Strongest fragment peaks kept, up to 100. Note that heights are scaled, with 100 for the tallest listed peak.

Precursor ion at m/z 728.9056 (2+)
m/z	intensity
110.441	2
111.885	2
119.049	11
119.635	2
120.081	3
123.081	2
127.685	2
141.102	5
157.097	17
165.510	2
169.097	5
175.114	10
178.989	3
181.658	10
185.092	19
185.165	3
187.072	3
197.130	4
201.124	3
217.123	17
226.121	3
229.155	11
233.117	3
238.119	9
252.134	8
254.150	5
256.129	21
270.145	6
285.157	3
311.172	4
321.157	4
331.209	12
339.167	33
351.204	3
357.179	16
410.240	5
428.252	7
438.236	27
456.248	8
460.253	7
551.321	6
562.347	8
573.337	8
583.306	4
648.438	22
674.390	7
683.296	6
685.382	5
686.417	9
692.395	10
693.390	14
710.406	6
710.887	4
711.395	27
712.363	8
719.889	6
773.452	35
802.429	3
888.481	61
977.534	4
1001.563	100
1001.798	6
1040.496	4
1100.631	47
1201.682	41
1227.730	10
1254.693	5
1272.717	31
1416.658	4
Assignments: 141.102 internal PA-CO, 157.097 a2, 169.097 internal PA, 185.092 b2, 187.072 internal EG, 201.124 internal TV, 238.119 b3-H2O, 252.134 internal PAT-H2O, 256.129 b3, 270.145 internal PAT, 331.209 y3, 339.167 b4-H2O, 357.179 b4, 428.252 a5, 438.236 b5-H2O, 456.248 b5, 460.253 y4, 551.321 b6-H2O, 573.337 y5, 685.382 y13++, 686.417 y6, 773.452 y7, 888.481 y8, 1001.563 y9, 1100.631 y10, 1201.682 y11, 1254.693 y12-H2O, 1272.717 y12
Top hit: SPATVLDSILEGVR (secure)
Precursor mass error: +2.3 ppm
Backbone bonds with an ion: 11 of 13
Source protein: Indole-3-glycerol phosphate synthase (trpC, P9WFX7)
Protein positions: 2-15
Taxon: Mycobacterium tuberculosis
Order not fixed by the main ion series: G12-R14

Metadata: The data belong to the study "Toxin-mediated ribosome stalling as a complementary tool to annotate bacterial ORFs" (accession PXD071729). Derived from Mycobacterium tuberculosis H37Rv. Digestion was done with trypsin. The instrument in this experiment was Orbitrap Eclipse.